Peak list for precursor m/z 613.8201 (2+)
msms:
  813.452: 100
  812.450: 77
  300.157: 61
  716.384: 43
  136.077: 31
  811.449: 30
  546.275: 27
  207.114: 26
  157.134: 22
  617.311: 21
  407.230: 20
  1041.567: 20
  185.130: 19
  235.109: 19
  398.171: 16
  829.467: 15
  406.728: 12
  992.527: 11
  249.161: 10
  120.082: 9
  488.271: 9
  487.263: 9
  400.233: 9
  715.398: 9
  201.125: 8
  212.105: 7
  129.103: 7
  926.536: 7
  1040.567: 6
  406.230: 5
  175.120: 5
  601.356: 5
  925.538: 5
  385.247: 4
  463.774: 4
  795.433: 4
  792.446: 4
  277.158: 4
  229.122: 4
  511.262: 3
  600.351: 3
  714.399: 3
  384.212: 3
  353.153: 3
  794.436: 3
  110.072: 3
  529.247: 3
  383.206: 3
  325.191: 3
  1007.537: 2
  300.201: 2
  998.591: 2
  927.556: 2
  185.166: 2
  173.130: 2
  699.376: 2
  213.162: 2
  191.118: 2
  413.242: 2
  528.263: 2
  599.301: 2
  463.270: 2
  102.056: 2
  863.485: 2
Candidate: SFYIVAPNGMK
Match confidence: 0.99
Modified residues: none; Formula: C57H87N13O15S; Calculated monoisotopic mass: 1225.6165 Da; Precursor mass error: +7.4 ppm; Intensity explained: 45%; Bonds covered: 5 of 10; Taxon: Acididesulfobacillus acetoxydans; Stretches of unproven order: S1-F2, P7-K11
Explained peaks: immonium F = 120.082, y1-H2O = 129.103, immonium Y = 136.077, int. IV-CO = 185.166, a2 = 207.114, int. PN = 212.105, int. IV = 213.162, b2 = 235.109, int. YI-CO = 249.161, int. YI = 277.158, b3 = 398.171, y8-NH3^2 = 406.728, b4 = 511.262, y5-NH3 = 529.247, y5 = 546.275, y6 = 617.311, y7 = 716.384, y8-NH3 = 812.450, y8 = 829.467, y9 = 992.527
Likely co-fragmented peptide: ALDLPNLSPGAR [z=2] - y1 = 175.120, b2 = 185.130, b3 = 300.157, y4 = 400.233, b4 = 413.242, y5 = 487.263, y6 = 600.351, y7 = 714.399, y8 = 811.449

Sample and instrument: The sample comes from Acididesulfobacillus acetoxydans. Experimental condition: strain: DSM 29876; material: cells; medium: anoxic basal medium with glycerol and yeast extract; time: mid-exponential phase; treatment: nitrate as electron acceptor (20 mM nitrate). For digestion, trypsin was used. Spectra from Orbitrap Exploris 480, fragmentation method HCD.